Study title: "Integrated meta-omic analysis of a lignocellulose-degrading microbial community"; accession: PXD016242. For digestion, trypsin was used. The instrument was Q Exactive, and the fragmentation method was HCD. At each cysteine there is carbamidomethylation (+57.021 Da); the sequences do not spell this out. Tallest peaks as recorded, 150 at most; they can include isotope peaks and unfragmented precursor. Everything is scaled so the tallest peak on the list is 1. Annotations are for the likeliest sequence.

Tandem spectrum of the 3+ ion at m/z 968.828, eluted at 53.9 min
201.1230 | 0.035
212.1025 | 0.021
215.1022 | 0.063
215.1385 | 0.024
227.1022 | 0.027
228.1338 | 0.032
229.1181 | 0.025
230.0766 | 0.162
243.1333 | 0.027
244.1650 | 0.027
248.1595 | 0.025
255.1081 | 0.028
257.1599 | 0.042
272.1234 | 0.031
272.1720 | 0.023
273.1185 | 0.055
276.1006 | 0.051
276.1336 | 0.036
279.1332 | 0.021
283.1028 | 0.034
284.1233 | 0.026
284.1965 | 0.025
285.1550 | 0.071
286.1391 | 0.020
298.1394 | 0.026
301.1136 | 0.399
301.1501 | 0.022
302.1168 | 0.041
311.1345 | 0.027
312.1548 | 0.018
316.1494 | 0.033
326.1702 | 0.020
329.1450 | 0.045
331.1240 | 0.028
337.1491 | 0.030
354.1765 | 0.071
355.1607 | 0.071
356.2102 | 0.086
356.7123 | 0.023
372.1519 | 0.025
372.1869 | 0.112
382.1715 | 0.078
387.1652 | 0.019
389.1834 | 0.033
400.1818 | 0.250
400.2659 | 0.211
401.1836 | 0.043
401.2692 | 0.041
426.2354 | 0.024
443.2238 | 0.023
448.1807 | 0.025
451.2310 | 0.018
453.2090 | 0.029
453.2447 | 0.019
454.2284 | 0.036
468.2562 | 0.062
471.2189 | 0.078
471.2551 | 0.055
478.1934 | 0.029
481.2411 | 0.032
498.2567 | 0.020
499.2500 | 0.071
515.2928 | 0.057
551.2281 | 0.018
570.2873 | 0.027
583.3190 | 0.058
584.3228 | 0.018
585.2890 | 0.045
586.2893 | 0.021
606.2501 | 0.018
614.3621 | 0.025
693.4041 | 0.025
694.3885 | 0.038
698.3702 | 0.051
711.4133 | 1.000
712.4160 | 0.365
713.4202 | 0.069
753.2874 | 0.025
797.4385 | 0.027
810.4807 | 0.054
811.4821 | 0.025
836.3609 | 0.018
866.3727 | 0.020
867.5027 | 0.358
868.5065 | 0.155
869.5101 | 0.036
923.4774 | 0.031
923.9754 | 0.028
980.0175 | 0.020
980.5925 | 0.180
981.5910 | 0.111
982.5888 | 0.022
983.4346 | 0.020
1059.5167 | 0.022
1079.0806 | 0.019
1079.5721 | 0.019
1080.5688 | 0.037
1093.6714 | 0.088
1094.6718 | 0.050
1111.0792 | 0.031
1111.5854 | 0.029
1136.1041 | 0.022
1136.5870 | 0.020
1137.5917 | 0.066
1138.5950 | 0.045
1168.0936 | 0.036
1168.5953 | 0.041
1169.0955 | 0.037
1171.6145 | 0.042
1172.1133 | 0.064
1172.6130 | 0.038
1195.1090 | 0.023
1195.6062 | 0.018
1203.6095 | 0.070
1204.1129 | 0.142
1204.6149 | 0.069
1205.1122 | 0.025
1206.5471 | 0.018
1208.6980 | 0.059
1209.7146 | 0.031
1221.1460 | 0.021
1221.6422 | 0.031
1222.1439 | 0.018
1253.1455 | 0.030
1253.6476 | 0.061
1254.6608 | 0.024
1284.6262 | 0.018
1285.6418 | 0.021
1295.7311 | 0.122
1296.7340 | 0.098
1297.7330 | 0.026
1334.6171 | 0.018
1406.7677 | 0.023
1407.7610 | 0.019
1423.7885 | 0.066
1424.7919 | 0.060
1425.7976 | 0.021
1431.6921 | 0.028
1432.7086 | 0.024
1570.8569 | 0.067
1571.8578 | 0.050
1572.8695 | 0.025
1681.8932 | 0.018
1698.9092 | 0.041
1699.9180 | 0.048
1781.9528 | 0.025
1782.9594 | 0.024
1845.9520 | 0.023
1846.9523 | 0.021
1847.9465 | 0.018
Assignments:
- y2, 244.1650
- y3, 400.2659
- y4, 515.2928
- y5, 614.3621
- y6, 711.4133
- y6 2+, 356.2102
- y7, 810.4807
- y8, 867.5027
- y9, 980.5925
- y10, 1093.6714
- y11, 1208.6980
- y12, 1295.7311
- y13, 1423.7885
- y14, 1570.8569
- y15, 1698.9092
- y16, 1845.9520
- y16 2+, 923.4774
- y17 2+, 980.0175
- y20 2+, 1168.0936
- y21 2+, 1203.6095
- y22 2+, 1253.1455
- b2, 215.1022
- b3, 272.1234
- b4, 329.1450
- b5, 400.1818
- b6, 499.2500
- b7, 570.2873
- b11, 1059.5167
- b12, 1206.5471
- y6-H2O, 693.4041
- y6-NH3, 694.3885
- y13-NH3, 1406.7677
- y15-NH3, 1681.8932
- y16-CH4SO, 1781.9528
- y21-CH4SO 2+, 1171.6145
- y22-CH4SO 2+, 1221.1460
- b4-H2O, 311.1345
- b5-H2O, 382.1715
- b6-H2O, 481.2411
- a4, 301.1501
- a5, 372.1869
- a6, 471.2551
- internal-DI-CO, 201.1230
- internal-GAV, 228.1338
- internal-DI, 229.1181
- internal-NN(deam), 230.0766
- internal-M(ox)Q, 276.1006
- internal-QF, 276.1336
- internal-ILG, 284.1965
- internal-VAN, 285.1550
- internal-SDI-H2O, 298.1394
- internal-ANN(deam), 301.1136
- internal-PVD, 312.1548
- internal-SDI, 316.1494
- internal-QSD, 331.1240
- internal-LM(ox)Q, 389.1834
- internal-ANN(deam)F, 448.1807
- internal-PVDR, 468.2562
- internal-FQSD, 478.1934
- internal-M(ox)QFQ, 551.2281
- internal-ANN(deam) M+1, 302.1168
- y6 2+ M+1, 356.7123
- b5 M+1, 401.1836
- y3 M+1, 401.2692
- y6 M+1, 712.4160
- y6 M+2, 713.4202
- y7 M+1, 811.4821
- y8 M+1, 868.5065
- y8 M+2, 869.5101
- y16 2+ M+1, 923.9754
- y9 M+1, 981.5910
- y9 M+2, 982.5888
- y10 M+1, 1094.6718
- y20 2+ M+1, 1168.5953
- y20 2+ M+2, 1169.0955
- y21-CH4SO 2+ M+1, 1172.1133
- y21-CH4SO 2+ M+2, 1172.6130
- y21 2+ M+1, 1204.1129
- y21 2+ M+2, 1204.6149
- y21 2+ M+3, 1205.1122
- y22-CH4SO 2+ M+1, 1221.6422
- y22-CH4SO 2+ M+2, 1222.1439
- y22 2+ M+1, 1253.6476
- y12 M+1, 1296.7340
- y12 M+2, 1297.7330
- y13-NH3 M+1, 1407.7610
- y13 M+1, 1424.7919
- y13 M+2, 1425.7976
- y14 M+1, 1571.8578
- y14 M+2, 1572.8695
- y15 M+1, 1699.9180
- y16-CH4SO M+1, 1782.9594
- y16 M+1, 1846.9523
- y16 M+2, 1847.9465
Candidates, best first:
#1 VDGGAVANN(deam)FLM(ox)QFQSDILGVPVDRPK (0.75)
#2 VDGGAVAN(deam)NFLM(ox)QFQSDILGVPVDRPK (0.20)
Protein: Glycerol kinase (glpK, F4LVR2) | Species: Tepidanaerobacter acetatoxydans | Observed mass: 2903.462 Da